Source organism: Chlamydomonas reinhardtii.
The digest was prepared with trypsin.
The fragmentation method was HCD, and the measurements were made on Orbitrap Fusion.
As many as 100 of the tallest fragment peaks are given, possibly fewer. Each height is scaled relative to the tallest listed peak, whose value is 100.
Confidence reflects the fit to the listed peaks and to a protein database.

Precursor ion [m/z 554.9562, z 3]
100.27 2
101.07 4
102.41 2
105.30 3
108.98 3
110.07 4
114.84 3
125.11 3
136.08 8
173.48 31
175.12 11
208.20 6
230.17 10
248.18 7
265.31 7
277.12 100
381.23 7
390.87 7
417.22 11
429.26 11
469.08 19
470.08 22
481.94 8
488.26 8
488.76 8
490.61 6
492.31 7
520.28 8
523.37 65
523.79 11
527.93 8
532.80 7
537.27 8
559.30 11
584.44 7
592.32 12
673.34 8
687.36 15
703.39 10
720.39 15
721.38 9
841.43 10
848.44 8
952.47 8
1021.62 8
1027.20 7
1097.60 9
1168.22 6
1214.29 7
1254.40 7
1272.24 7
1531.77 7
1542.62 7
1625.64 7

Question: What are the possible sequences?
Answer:
1. [+229.1629]-AQYQQQQAAGAGGR, confident, 99%

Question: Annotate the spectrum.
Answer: 101.07 = Q immonium | 136.08 = Y immonium | 175.12 = y1 | 230.17 = tag ion | 417.22 = y5 | 429.26 = b2 | 488.26 = y6 | 559.30 = y7 | 592.32 = b3 | 687.36 = y8 | 720.39 = b4 | 848.44 = b5

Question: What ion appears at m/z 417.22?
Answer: m/z: 417.22 | Ion: y5 | Description: the last 5 residues (GAGGR), charge 1+

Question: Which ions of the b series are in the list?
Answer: b2, b3, b4 and b5.

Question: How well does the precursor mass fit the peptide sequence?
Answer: The calculated m/z comes out at 554.9552, for an error of +1.9 ppm.